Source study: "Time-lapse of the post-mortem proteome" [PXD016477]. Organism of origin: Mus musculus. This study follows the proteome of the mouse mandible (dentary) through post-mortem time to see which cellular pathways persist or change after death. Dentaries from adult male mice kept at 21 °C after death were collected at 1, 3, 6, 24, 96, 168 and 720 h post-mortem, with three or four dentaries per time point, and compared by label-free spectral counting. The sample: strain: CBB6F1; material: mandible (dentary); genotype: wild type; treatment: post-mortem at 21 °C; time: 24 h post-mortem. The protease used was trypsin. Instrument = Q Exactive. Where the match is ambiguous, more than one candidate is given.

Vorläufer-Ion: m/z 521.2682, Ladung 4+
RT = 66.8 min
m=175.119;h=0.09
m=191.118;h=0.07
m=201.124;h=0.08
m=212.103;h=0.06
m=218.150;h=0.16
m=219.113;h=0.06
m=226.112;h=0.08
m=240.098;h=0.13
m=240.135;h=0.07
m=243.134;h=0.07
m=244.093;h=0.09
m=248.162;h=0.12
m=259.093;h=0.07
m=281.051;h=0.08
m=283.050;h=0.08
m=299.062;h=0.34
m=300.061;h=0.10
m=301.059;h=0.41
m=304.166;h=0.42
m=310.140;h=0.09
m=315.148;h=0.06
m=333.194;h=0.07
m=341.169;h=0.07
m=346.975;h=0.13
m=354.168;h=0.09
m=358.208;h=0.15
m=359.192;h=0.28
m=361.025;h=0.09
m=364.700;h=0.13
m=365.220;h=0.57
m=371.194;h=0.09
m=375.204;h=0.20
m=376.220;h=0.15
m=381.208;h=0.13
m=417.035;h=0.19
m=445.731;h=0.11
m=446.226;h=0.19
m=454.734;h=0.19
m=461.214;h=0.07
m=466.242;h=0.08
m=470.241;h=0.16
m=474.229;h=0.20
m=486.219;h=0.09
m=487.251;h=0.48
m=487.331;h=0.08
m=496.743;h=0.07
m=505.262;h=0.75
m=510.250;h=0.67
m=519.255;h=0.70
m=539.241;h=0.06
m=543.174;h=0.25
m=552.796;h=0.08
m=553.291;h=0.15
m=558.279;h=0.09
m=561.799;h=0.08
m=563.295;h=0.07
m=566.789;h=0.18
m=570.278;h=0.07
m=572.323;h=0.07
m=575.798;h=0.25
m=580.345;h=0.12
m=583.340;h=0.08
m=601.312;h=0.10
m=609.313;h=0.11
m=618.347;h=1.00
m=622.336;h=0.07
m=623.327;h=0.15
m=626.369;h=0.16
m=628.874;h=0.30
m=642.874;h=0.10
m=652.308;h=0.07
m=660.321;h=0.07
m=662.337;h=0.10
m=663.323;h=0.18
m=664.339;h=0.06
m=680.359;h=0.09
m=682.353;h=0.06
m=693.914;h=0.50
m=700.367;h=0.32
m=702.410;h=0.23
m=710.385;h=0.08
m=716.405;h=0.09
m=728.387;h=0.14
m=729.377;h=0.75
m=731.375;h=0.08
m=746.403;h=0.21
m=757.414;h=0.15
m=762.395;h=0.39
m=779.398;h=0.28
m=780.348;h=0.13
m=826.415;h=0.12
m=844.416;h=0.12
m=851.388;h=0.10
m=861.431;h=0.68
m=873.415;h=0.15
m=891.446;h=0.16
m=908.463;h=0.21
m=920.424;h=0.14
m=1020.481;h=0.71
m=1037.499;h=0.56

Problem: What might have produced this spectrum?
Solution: QKHSQAVEELADQLEQTK (confident, 99%)

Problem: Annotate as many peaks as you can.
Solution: 240.135: b2-NH3+ | 243.134: int(EL) | 244.093: int(DQ) | 248.162: y2+ | 259.093: int(EE) | 358.208: y3-H2O+ | 359.192: y3-NH3+ | 364.700: y6-H2O++ | 371.194: int(QLE) | 376.220: y3+ | 381.208: b7-H2O++ | 445.731: b8-H2O++ | 446.226: b12+++ | 454.734: b8++ | 486.219: int(DQLE) | 487.251: y4-H2O+ | 505.262: y4+ | 510.250: b9-H2O++ | 519.255: b9++ | 566.789: b10-H2O++ | 575.798: b10++ | 601.312: y5-NH3+ | 609.313: b5+ | 618.347: y5+ | 660.321: b12-NH3++ | 662.337: b6-H2O+ | 663.323: b6-NH3+ | 680.359: b6+ | 728.387: y6-H2O+ | 729.377: y6-NH3+ | 746.403: y6+ | 762.395: b7-NH3+ | 844.416: y7-NH3+ | 861.431: y7+ | 891.446: b8-NH3+ | 908.463: b8+ | 1020.481: b9-NH3+ | 1037.499: b9+

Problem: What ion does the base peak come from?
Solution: Identity of m/z 618.347: y5+ - the last 5 residues (LEQTK), charge 1+.

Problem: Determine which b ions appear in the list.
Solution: b5, b6, b8, b9, b10 and b12.

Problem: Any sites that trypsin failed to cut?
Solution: 1 missed: after K2.